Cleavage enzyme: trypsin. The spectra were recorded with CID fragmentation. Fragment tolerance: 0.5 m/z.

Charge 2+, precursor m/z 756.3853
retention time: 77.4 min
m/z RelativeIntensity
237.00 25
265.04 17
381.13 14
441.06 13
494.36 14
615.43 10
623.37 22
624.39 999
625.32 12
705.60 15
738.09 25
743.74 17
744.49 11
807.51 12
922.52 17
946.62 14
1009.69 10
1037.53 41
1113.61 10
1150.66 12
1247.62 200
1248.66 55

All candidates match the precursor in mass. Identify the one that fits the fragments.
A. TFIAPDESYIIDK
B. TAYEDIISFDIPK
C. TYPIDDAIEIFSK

C
In terms of matched b and y ions, the counts are 3 for A, 1 for B and 11 for C.

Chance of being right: 0.99
What each peak is: 237.00 [a2]; 494.36 [y4]; 623.37 [y5]; 624.39 [y11^2+]; 1037.53 [y9]; 1113.61 [b10-18]; 1247.62 [y11]; 1248.66 [y11 isotope]